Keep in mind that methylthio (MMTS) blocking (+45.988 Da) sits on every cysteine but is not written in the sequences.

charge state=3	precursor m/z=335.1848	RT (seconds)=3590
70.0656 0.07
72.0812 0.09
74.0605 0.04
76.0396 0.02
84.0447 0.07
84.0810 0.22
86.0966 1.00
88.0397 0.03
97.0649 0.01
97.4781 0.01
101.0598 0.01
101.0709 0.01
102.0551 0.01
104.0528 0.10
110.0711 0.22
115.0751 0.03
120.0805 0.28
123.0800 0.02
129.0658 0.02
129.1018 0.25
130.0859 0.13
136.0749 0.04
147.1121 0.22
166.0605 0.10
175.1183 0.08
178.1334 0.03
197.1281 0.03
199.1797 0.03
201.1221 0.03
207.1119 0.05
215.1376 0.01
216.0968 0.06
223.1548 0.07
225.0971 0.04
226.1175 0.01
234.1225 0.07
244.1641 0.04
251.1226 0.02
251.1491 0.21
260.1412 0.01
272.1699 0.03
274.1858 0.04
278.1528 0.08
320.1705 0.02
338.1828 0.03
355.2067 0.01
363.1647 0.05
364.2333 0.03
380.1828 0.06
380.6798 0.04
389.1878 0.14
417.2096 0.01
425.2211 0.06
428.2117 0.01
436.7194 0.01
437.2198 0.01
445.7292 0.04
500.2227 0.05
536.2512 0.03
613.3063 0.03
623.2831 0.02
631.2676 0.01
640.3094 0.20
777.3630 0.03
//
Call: LLHSQFMK
Chance of being right: 0.99
Modified residues: none
Precursor error: +0.5 ppm
Bond coverage: 6 of 7
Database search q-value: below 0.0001
Protein match: Nucleoporin NUP192 (NUP192, P47054)
Location: 254-261
Species: Saccharomyces cerevisiae
Precursor neutral mass: 1002.533 Da
Assigned peaks: 147.1121: y1 +K, 74.0605: y1(2+), 278.1528: y2 +M, 425.2211: y3 +F, 640.3094: y5 +SQ, 777.3630: y6 +H, 389.1878: y6(2+), 445.7292: y7(2+) +L, 364.2333: b3 +LLH, 129.1018: y1-18, 130.0859: y1-17, 260.1412: y2-18, 536.2512: y4-17, 623.2831: y5-17, 380.1828: y6-18(2+), 436.7194: y7-18(2+), 437.2198: y7-17(2+), 199.1797: a2, 216.0968: int. SQ, 223.1548: int. LH-28, 225.0971: int. HS, 251.1491: int. LH, 320.1705: int. LHS-18, 338.1828: int. LHS, 363.1647: int. SQF, 500.2227: int. HSQF, 84.0447: immonium Q-17, 84.0810: immonium K-17, 86.0966: immonium L/I, 101.0709: immonium Q, 104.0528: immonium M, 110.0711: immonium H, 120.0805: immonium F

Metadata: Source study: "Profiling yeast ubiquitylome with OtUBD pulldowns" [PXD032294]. The sample originates from Saccharomyces cerevisiae. The study tests an affinity resin built from a high-affinity ubiquitin-binding domain (OtUBD) for enriching ubiquitylated proteins from budding yeast lysates. One experiment compares OtUBD resin with a control resin under native and denaturing lysis. A second compares OtUBD-enriched ubiquitylomes of wild-type yeast with E3 ligase deletion strains (bre1Δ, pib1Δ) by label-free quantitation. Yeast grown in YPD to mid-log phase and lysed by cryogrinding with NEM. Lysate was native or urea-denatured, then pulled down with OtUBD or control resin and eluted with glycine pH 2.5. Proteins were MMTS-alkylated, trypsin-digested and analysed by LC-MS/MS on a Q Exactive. The sample: material: whole cell lysate, affinity pulldown eluate; medium: YPD; time: mid-exponential phase. Enzyme used for proteolysis: trypsin. The data come from Q Exactive.